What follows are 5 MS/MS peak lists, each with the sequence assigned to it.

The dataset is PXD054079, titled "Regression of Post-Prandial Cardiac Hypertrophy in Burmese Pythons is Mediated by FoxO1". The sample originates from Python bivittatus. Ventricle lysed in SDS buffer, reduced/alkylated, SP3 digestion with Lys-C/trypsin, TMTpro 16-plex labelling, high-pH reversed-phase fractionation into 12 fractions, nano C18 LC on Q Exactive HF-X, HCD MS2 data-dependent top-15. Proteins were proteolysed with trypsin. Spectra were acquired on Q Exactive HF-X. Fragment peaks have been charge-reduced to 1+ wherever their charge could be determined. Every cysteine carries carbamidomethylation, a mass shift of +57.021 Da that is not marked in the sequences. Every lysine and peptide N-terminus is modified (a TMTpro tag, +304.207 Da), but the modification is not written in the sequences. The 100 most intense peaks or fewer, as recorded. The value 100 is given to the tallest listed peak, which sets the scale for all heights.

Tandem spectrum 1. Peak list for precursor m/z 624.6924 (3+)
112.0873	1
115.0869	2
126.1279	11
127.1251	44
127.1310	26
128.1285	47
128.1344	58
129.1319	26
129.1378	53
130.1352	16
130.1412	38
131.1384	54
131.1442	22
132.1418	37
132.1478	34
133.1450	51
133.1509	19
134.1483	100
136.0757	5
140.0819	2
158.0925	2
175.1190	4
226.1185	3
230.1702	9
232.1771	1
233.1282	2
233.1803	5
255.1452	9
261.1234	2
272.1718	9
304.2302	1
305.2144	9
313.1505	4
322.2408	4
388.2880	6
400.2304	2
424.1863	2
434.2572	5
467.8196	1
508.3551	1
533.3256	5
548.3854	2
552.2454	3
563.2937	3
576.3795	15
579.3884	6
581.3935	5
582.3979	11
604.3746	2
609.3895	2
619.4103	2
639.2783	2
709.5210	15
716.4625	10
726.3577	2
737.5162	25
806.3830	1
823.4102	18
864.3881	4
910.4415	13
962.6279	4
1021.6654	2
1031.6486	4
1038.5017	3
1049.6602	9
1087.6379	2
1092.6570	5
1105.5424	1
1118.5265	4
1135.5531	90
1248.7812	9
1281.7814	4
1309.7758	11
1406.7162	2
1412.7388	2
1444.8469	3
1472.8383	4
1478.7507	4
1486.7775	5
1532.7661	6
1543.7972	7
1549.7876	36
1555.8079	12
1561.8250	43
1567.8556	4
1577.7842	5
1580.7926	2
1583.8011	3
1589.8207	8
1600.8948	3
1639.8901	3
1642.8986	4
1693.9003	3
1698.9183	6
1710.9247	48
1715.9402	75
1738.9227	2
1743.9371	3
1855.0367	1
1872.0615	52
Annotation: 134.1483 = tag reporter | 1135.5531 = y9 | 128.1344 = tag reporter | 131.1384 = tag reporter | 129.1378 = tag reporter | 1872.0615 = parent | 133.1450 = tag reporter | 128.1285 = tag reporter | 127.1251 = tag reporter | 130.1412 = tag reporter | 132.1418 = tag reporter | 132.1478 = tag reporter | 129.1319 = tag reporter | 127.1310 = tag reporter | 737.5162 = b1 | 131.1442 = tag reporter | 133.1509 = tag reporter | 823.4102 = y6 | 130.1352 = tag reporter | 709.5210 = a1 | 910.4415 = y7 | 126.1279 = tag reporter | 1309.7758 = b6 | 272.1718 = y2 | 255.1452 = y2-17 | 1049.6602 = b4 | 305.2144 = tag ion | 136.0757 = immonium Y | 1472.8383 = b7 | 962.6279 = b3 | 1281.7814 = a6 | 1118.5265 = y9-17 | 1031.6486 = b4-18 | 175.1190 = y1 | 313.1505 = int(PQS) | 552.2454 = int(PYYQ) | 563.2937 = y4 | 1444.8469 = a7 | 1600.8948 = b8 | 1038.5017 = y8 | 1021.6654 = a4 | 400.2304 = y3 | 158.0925 = y1-17 | 726.3577 = y5 | 424.1863 = int(PYY) | 806.3830 = y6-17 | 112.0873 = immonium R-17
Plausible peptides: {"KPQSPYYQPR": "firm, 99%"}
PTMs: only the fixed ones
Precursor error: +0.2 ppm
Intensity explained: 70%
Source protein: Alpha-2-macroglobulin (LOC103057914, A0A9F5J5F3)
Order not fixed by the main ion series: none

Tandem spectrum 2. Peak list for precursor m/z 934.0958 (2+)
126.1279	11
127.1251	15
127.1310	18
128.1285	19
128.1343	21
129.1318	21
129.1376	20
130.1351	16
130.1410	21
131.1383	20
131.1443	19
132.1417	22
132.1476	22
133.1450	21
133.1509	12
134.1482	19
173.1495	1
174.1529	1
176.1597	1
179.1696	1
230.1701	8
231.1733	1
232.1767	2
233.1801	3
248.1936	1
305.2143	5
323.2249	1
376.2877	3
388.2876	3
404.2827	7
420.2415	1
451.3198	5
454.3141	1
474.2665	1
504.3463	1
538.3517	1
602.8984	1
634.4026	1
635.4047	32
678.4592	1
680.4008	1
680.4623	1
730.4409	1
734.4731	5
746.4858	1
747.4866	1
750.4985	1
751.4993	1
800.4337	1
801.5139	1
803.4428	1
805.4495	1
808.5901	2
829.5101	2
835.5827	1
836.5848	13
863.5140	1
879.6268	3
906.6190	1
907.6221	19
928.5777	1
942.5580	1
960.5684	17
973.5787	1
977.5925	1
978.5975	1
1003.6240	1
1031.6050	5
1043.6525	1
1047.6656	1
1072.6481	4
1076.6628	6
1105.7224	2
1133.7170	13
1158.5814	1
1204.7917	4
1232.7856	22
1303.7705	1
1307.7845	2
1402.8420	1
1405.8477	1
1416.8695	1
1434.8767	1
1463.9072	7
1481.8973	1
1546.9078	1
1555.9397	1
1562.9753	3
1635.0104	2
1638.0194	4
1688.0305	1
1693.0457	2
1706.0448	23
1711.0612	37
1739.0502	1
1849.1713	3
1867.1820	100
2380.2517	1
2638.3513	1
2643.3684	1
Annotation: 1867.1820 = parent | 635.4047 = y3 | 132.1417 = tag reporter | 132.1476 = tag reporter | 1232.7856 = b6 | 128.1343 = tag reporter | 129.1318 = tag reporter | 133.1450 = tag reporter | 130.1410 = tag reporter | 129.1376 = tag reporter | 131.1383 = tag reporter | 131.1443 = tag reporter | 134.1482 = tag reporter | 907.6221 = b3 | 128.1285 = tag reporter | 127.1310 = tag reporter | 960.5684 = y6 | 130.1351 = tag reporter | 127.1251 = tag reporter | 1133.7170 = b5 | 836.5848 = b2 | 133.1509 = tag reporter | 126.1279 = tag reporter | 1463.9072 = y8 | 404.2827 = b1 | 451.3198 = y1 | 305.2143 = tag ion | 1031.6050 = y7 | 734.4731 = y4 | 1204.7917 = a6 | 879.6268 = a3 | 376.2877 = a1 | 1105.7224 = a5 | 808.5901 = a2 | 1416.8695 = b8 | 504.3463 = int(KA) | 538.3517 = y2 | 730.4409 = int(KAPE) | 863.5140 = y5 | 942.5580 = y6-18
Plausible peptides: {"VKAPEVPSK": "firm, 99%"}
PTMs: only the fixed ones
Precursor error: +0.6 ppm
Intensity explained: 81%
Source protein: Titin (TTN, A0A9F5I8Y1)
Order not fixed by the main ion series: none

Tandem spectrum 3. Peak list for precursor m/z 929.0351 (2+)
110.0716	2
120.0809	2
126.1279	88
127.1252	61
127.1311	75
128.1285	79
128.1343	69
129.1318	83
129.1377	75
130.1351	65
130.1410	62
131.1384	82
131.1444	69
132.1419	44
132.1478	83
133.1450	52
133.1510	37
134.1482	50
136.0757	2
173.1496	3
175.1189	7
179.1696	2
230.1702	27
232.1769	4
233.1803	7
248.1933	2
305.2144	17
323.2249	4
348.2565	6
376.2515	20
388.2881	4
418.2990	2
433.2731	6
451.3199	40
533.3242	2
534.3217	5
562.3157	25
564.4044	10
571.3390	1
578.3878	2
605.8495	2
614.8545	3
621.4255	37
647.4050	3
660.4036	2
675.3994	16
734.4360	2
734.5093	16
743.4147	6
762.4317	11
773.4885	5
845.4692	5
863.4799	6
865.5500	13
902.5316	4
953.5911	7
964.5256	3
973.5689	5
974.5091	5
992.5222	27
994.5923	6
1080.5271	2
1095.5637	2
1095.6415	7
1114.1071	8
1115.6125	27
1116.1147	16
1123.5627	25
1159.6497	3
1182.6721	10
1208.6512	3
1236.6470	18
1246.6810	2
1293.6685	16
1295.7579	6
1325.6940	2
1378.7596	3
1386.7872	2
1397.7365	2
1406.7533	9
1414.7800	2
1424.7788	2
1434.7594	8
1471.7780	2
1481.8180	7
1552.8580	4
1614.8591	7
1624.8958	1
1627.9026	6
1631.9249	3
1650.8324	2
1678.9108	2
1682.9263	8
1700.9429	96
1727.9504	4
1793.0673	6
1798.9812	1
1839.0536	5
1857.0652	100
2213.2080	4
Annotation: 1857.0652 = parent | 126.1279 = tag reporter | 129.1318 = tag reporter | 132.1478 = tag reporter | 131.1384 = tag reporter | 128.1285 = tag reporter | 127.1311 = tag reporter | 129.1377 = tag reporter | 131.1444 = tag reporter | 128.1343 = tag reporter | 130.1351 = tag reporter | 130.1410 = tag reporter | 127.1252 = tag reporter | 133.1450 = tag reporter | 134.1482 = tag reporter | 132.1419 = tag reporter | 451.3199 = y1 | 133.1510 = tag reporter | 621.4255 = y3 | 992.5222 = b7 | 1123.5627 = b8 | 562.3157 = b3 | 376.2515 = b1 | 1236.6470 = b9 | 305.2144 = tag ion | 675.3994 = b4 | 1293.6685 = b10 | 734.5093 = y4 | 865.5500 = y5 | 762.4317 = b5 | 1182.6721 = y8 | 564.4044 = y2 | 1406.7533 = b11 | 1095.6415 = y7 | 1481.8180 = y11 | 994.5923 = y6 | 863.4799 = b6 | 1295.7579 = y9 | 433.2731 = b2 | 348.2565 = a1 | 845.4692 = b6-18 | 534.3217 = a3 | 974.5091 = b7-18 | 964.5256 = a7 | 1378.7596 = a11 | 1208.6512 = a9 | 647.4050 = a4 | 1095.5637 = a8 | 734.4360 = a5
Plausible peptides: {"AGELSTEMLGLK": "firm, 99%"}
PTMs: only the fixed ones
Precursor error: -1.0 ppm
Intensity explained: 82%
Source protein: Uncharacterized protein C12orf73 homolog (CUNH12orf73, A0A9F2R884)
Order not fixed by the main ion series: none

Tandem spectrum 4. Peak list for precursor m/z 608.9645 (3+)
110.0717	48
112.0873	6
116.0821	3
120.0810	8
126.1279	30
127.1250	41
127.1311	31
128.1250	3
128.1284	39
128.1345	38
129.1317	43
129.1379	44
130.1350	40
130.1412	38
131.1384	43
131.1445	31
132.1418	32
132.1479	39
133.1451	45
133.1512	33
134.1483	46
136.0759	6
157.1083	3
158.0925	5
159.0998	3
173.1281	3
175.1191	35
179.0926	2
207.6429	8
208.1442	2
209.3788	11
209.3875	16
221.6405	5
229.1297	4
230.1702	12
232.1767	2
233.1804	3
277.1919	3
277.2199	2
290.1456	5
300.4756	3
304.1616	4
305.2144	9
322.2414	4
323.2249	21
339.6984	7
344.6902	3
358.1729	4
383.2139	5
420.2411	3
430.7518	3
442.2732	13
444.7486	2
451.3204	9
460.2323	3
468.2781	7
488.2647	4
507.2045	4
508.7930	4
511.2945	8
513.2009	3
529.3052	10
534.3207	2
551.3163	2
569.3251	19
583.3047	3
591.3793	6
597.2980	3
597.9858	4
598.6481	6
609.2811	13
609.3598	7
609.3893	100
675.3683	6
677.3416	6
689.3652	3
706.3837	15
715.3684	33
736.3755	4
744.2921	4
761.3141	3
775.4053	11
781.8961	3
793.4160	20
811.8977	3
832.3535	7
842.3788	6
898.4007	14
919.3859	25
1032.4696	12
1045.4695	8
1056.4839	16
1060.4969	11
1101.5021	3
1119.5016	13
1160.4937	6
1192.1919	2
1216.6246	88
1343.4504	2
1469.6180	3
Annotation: 110.0717 = immonium H | 134.1483 = tag reporter | 133.1451 = tag reporter | 129.1379 = tag reporter | 129.1317 = tag reporter | 131.1384 = tag reporter | 127.1250 = tag reporter | 130.1350 = tag reporter | 132.1479 = tag reporter | 128.1284 = tag reporter | 128.1345 = tag reporter | 130.1412 = tag reporter | 175.1191 = y1 | 133.1512 = tag reporter | 132.1418 = tag reporter | 127.1311 = tag reporter | 131.1445 = tag reporter | 126.1279 = tag reporter | 919.3859 = y8 | 793.4160 = b4 | 569.3251 = b2 | 706.3837 = b3 | 1119.5016 = y10 | 1032.4696 = y9 | 775.4053 = b4-18 | 305.2144 = tag ion | 468.2781 = b1 | 832.3535 = y7 | 136.0759 = immonium Y | 112.0873 = immonium R-17 | 158.0925 = y1-17 | 290.1456 = y2 | 488.2647 = b6-18^2 | 744.2921 = y6-17 | 344.6902 = b3-18^2 | 761.3141 = y6 | 157.1083 = y1-18 | 128.1250 = tag reporter | 444.7486 = b5-18^2 | 551.3163 = b2-18
Plausible peptides: {"YTHSLSANNNEDR": "firm, 99%"}
PTMs: only the fixed ones
Precursor error: -0.3 ppm
Intensity explained: 61%
Source protein: Apolipoprotein B-100 (APOB, A0A9F3QUS3)
Order not fixed by the main ion series: N8-E11

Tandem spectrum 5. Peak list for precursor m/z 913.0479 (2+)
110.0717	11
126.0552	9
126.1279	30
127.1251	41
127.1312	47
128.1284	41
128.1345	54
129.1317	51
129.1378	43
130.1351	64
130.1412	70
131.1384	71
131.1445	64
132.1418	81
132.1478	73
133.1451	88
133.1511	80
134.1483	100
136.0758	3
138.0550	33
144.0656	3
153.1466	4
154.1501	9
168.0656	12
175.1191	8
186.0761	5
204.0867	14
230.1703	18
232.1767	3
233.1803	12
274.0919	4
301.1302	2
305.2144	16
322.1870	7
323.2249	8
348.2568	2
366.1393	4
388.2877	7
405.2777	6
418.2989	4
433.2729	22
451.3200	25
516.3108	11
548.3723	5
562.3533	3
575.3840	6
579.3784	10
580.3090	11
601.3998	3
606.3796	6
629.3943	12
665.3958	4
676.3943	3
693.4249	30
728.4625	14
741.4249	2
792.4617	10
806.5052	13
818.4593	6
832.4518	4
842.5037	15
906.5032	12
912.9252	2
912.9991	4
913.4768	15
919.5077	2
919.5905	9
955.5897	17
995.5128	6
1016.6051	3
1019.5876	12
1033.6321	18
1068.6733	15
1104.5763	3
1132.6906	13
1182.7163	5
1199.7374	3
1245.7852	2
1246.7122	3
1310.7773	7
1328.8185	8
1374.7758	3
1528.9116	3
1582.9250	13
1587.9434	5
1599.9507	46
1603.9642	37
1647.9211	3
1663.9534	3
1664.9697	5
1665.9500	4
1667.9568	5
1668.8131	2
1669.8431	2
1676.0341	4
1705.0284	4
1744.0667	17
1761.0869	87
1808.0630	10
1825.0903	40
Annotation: 134.1483 = tag reporter | 133.1451 = tag reporter | 132.1418 = tag reporter | 133.1511 = tag reporter | 132.1478 = tag reporter | 131.1384 = tag reporter | 130.1412 = tag reporter | 130.1351 = tag reporter | 131.1445 = tag reporter | 128.1345 = tag reporter | 129.1317 = tag reporter | 127.1312 = tag reporter | 129.1378 = tag reporter | 127.1251 = tag reporter | 128.1284 = tag reporter | 1825.0903 = parent | 693.4249 = y3 | 126.1279 = tag reporter | 451.3200 = y1 | 433.2729 = b1 | 1033.6321 = y6 | 955.5897 = b6-64 | 305.2144 = tag ion | 842.5037 = b5-64 | 1068.6733 = b7-64 | 728.4625 = b4-64 | 806.5052 = y4 | 629.3943 = b3-64 | 906.5032 = b5 | 1019.5876 = b6 | 580.3090 = b2 | 516.3108 = b2-64 | 579.3784 = y2 | 792.4617 = b4 | 919.5905 = y5 | 1328.8185 = y9-64 | 1310.7773 = b9-64 | 405.2777 = a1 | 1182.7163 = b8-64 | 665.3958 = a3 | 1016.6051 = y6-17 | 1374.7758 = b9 | 562.3533 = y2-17 | 676.3943 = y3-17 | 1246.7122 = b8 | 1245.7852 = y8
Plausible peptides: {"QM[+15.9949]IVNLINQK": "firm, 99%"}
PTMs: oxidation on M2
Precursor error: +1.3 ppm
Intensity explained: 73%
Source protein: Phosphatidylinositol-3-phosphatase SAC1 (SACM1L, A0A9F2R6V5)
Order not fixed by the main ion series: I3-V4